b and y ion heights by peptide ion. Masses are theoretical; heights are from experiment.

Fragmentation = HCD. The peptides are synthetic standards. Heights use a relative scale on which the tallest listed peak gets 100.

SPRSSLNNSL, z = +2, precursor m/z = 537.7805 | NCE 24
132.10	13	y1
185.09	1	b2
219.13	36	y2
333.18	10	y3
341.19	7	b3
371.70	5	b7 2+
428.23	2	b4
428.72	42	b8 2+
447.22	5	y4
472.23	100	b9 2+
494.26	2	y9 2+
515.26	7	b5
628.34	29	b6
647.34	2	y6
742.38	46	b7
856.43	55	b8
890.47	2	y8
943.46	19	b9

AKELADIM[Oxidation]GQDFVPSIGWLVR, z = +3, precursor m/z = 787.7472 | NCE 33
175.12	5	y1
200.14	3	b2
274.19	2	y2
329.18	3	b3
387.27	3	y3
442.27	4	b4
444.73	1	b8 2+
464.27	13	y8 2+
513.30	5	b5
513.81	1	y9 2+
573.35	3	y4
594.78	2	b11 2+
628.33	6	b6
630.37	16	y5
668.32	1	b12 2+
741.41	5	b7
743.46	9	y6
830.49	15	y7
888.45	3	b8
927.54	100	y8
945.47	1	b9
960.49	1	y17 2+
1026.61	5	y9
1073.53	1	b10
1173.68	2	y10
1188.56	6	b11
1288.70	2	y11
1335.62	3	b12
1416.76	1	y12
1434.69	2	b13

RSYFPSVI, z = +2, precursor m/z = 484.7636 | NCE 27
132.10	59	y1
231.17	21	y2
244.14	1	b2
277.64	2	b4 2+
318.20	1	y3
326.17	5	b5 2+
369.68	6	b6 2+
407.20	9	b3
415.26	10	y4
419.22	1	b7 2+
554.27	68	b4
562.32	1	y5
651.32	1	b5
738.36	100	b6
837.43	88	b7

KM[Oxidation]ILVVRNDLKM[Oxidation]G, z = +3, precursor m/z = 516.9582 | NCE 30
195.11	9	b3 2+
223.07	81	y2
276.14	15	b2
351.17	18	y3
389.22	9	b3
464.25	23	y4
474.75	3	y8 2+
502.31	6	b4
524.28	10	y9 2+
543.31	61	b9 2+
580.83	26	y10 2+
599.85	46	b10 2+
601.37	8	b5
637.37	54	y11 2+
663.90	100	b11 2+
710.89	39	y12 2+
849.42	4	y7
948.49	4	y8
1047.56	4	y9
1160.65	4	y10
1198.70	8	b10

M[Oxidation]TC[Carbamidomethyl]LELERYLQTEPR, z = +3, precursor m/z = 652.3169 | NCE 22
175.12	1	y1
249.09	23	b2
272.17	24	y2
315.66	2	y5 2+
372.21	1	y6 2+
401.21	2	y3
409.12	11	b3
502.26	13	y4
522.21	6	b4
525.24	4	b8 2+
531.79	10	y8 2+
596.31	17	y9 2+
606.77	12	b9 2+
630.32	27	y5
651.25	5	b5
652.85	100	y10 2+
663.32	9	b10 2+
717.37	53	y11 2+
727.34	7	b11 2+
743.40	4	y6
764.33	2	b6
773.91	45	y12 2+
777.87	3	b12 2+
842.39	2	b13 2+
853.93	85	y13 2+
893.37	1	b7
904.45	21	y14 2+
906.47	2	y7
1212.54	2	b9
1325.62	2	b10

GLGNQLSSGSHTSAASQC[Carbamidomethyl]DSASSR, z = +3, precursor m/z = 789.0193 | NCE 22
171.11	13	b2
175.12	3	y1
228.13	4	b3
262.15	2	y2
342.18	12	b4
349.18	6	y3
391.66	4	y7 2+
420.22	5	y4
455.69	6	y8 2+
470.24	15	b5
499.20	15	y9 2+
507.25	9	y5
519.75	2	b11 2+
534.72	4	y10 2+
570.28	6	b12 2+
583.32	15	b6
613.79	4	b13 2+
622.28	13	y6
649.31	10	b14 2+
664.28	3	y13 2+
670.35	4	b7
684.83	19	b15 2+
728.34	10	b16 2+
732.81	6	y14 2+
776.33	4	y15 2+
782.31	31	y7
792.37	11	b17 2+
804.84	20	y16 2+
848.35	27	y17 2+
872.39	3	b18 2+
891.87	100	y18 2+
910.37	13	y8
929.90	5	b19 2+
948.41	59	y19 2+
973.42	2	b20 2+
997.40	22	y9
1008.94	2	b21 2+
1012.44	20	y20 2+
1052.45	2	b22 2+
1068.44	8	y10
1069.46	10	y21 2+
1097.97	33	y22 2+
1139.47	4	y11
1226.51	4	y12
1368.65	3	b15